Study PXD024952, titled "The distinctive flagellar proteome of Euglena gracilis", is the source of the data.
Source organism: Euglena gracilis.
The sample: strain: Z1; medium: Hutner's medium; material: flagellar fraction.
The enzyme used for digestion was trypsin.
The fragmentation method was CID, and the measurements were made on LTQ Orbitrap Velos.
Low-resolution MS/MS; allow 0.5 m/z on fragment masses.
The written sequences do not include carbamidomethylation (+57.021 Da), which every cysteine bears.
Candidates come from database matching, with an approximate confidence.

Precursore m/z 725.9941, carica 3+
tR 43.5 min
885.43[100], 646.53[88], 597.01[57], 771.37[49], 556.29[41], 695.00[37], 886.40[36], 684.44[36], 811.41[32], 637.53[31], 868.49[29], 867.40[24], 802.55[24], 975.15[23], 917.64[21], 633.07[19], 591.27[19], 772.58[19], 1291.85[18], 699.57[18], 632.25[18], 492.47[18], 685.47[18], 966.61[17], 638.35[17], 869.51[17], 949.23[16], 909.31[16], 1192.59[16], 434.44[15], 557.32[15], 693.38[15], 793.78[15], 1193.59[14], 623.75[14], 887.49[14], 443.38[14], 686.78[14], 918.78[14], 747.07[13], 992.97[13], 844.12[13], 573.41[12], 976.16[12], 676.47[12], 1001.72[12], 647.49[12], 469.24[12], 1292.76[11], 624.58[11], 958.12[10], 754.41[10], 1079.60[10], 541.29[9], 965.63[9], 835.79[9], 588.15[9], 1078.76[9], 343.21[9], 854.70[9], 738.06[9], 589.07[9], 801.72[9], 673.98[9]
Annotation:
469.24: y3 +FM(+15.99)R
556.29: y4 +S
684.44: y5 +Q
771.37: y6 +S
885.43: y7 +N
443.38: y7++
844.12: y14++
917.64: y15++ +F
975.15: y16++ +D
343.21: b4
591.27: b6 +FT
1192.59: b11
597.01: b11++
646.53: b12++ +V
747.07: b14++ +NS
854.70: b16++ +QS
1001.72: b18++ +FM(+15.99)
867.40: y7-H2O
637.53: b12-H2O++
557.32: y4 iso1
685.47: y5 iso1
886.40: y7 iso1
1193.59: b11 iso1
ID: GGLDFTKDDENVNSQSFM(+15.99)R
P(correct): 0.99
Next best: -
PTMs: oxidation on M18
Theoretical neutral mass: 2174.9539 Da
Error: +3.0 ppm
Intensity explained: 52%
Bonds covered: 11 of 18
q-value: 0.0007
Protein match: Ribulose bisphosphate carboxylase large chain (rbcL, P00878)
Precursor neutral mass: 2174.960 Da